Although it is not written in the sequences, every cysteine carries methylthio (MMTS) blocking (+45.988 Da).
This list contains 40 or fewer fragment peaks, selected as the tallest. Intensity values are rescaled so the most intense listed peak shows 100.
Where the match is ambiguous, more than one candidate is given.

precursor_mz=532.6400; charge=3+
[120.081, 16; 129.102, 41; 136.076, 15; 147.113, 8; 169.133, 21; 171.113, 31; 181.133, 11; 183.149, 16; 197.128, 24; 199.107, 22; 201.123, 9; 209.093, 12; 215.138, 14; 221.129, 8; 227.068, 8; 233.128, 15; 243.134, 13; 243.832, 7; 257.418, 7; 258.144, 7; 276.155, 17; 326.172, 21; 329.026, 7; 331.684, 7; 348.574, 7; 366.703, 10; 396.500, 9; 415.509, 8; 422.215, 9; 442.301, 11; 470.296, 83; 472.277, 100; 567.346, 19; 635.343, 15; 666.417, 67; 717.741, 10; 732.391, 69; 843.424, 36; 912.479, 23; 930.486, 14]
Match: KIEVPVPTPYPVEK
Assignment confidence: confident, 99%
Not ruled out: -
Modifications: none
Error: +0.7 ppm
Backbone bonds with an ion: 8 of 13
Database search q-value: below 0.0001
Neutral mass: 1594.898 Da
Residues the ladder does not order: K1-V4, P7-T8, P11-V12
Peak identities:
y4: 472.28
b4: 470.30
y6: 732.39
b6: 666.42
y1-H2O: 129.10
int(PT-CO): 171.11
int(VP): 197.13
y8-H2O: 912.48
int(PT): 199.11
int(VP-CO): 169.13
int(EVP): 326.17
b5: 567.35
y2: 276.16
y5: 635.34
imm Y: 136.08
y8: 930.49
int(IE-CO): 215.14
int(IE): 243.13
a4: 442.30
y6 2+: 366.70
y1: 147.11
y2-H2O: 258.14

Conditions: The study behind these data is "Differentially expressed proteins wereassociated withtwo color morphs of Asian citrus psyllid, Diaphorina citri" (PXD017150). Source organism: Diaphorina citri. Digested with trypsin. Acquired on Q Exactive.